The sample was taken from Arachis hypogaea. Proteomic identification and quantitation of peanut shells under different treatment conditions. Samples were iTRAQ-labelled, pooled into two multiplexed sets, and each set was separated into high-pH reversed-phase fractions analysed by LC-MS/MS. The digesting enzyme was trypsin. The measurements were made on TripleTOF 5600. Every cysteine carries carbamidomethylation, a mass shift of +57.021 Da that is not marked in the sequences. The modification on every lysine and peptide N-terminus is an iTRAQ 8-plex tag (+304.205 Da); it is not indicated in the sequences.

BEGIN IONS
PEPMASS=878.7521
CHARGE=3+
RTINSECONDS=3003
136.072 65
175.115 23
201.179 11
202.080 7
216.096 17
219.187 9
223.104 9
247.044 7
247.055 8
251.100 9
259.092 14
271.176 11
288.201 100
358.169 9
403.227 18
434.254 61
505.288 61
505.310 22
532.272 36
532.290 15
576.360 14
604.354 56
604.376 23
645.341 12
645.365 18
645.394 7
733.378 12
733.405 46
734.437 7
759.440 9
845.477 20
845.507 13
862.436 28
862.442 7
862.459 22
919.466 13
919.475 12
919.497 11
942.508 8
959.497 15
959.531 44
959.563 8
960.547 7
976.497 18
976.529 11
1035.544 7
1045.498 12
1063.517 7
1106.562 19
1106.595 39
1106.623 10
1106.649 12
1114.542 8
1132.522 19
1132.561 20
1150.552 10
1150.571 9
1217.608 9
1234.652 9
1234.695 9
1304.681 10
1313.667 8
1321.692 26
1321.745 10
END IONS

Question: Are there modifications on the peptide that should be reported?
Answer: No, there is none to report.

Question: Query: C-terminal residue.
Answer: Arginine (R)

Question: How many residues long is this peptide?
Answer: 21 residues in total.

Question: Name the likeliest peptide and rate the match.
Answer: EAVEEGGSSYSQFNSLIEDLR
Match confidence: 99%

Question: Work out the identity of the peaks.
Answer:
m/z 202.080: int NS
m/z 216.096: int SQ
m/z 251.100: int SY
m/z 259.092: int EE
m/z 271.176: y2-NH3
m/z 288.201: y2
m/z 403.227: y3
m/z 434.254: b1
m/z 505.288: b2
m/z 532.272: y4
m/z 576.360: a3
m/z 604.354: b3
m/z 645.365: y5
m/z 733.405: b4
m/z 845.477: y7
m/z 862.442: b5
m/z 919.466: b6
m/z 942.508: y8-NH3
m/z 959.531: y8
m/z 976.497: b7
m/z 1045.498: b8-H2O
m/z 1063.517: b8
m/z 1106.595: y9
m/z 1132.561: b9-H2O
m/z 1150.552: b9
m/z 1217.608: y10-NH3
m/z 1234.652: y10
m/z 1321.692: y11